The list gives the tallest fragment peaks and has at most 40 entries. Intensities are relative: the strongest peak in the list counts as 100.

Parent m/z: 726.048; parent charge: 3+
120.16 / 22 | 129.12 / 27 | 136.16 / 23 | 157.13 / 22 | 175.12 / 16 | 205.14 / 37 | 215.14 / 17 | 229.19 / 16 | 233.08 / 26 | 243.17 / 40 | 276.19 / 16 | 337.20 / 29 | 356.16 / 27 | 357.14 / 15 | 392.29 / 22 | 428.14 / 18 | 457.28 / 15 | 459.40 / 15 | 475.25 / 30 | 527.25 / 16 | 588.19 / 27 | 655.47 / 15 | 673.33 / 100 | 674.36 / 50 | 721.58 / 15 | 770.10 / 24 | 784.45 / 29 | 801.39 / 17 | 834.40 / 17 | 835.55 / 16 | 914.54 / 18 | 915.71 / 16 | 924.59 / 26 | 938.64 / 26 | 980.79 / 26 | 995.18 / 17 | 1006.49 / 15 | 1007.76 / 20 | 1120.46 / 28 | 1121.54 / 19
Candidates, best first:
1) TMLELLNQLDGFQPTTQVK, 90%
Modifications: none
Intensity explained: 51%
Bonds covered: 6 of 18
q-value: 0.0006
Observed mass: 2175.122 Da
Order not fixed by the main ion series: T1-M2, L3-L5, L6-L9, D10-F12, P14-T15, T16-K19
Matched peaks: 673.33 (y6), 674.36 (y6 13C), 205.14 (a2), 475.25 (y4), 337.20 (y6^2+), 784.45 (y7-NH3), 1120.46 (y10), 356.16 (y3-H2O), 588.19 (b5), 129.12 (y1-H2O), 233.08 (b2), 120.16 (imm F), 1121.54 (y10 13C), 801.39 (y7), 1006.49 (b18-H2O^2+), 457.28 (y4-H2O or b4-H2O)

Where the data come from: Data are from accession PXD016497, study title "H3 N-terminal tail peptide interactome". Sample origin: Xenopus laevis. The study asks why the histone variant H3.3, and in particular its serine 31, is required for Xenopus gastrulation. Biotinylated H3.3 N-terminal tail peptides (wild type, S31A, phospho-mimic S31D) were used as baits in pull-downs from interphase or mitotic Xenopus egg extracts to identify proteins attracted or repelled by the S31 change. Recorded for this sample: material: egg extract; extract: biotinylated H3.3 N-terminal tail peptide pull-down, streptavidin beads. Proteins were subjected to digestion with trypsin. Precursors were fragmented using HCD; instrument: Orbitrap Fusion. Fragment m/z values are accurate only to about 0.5.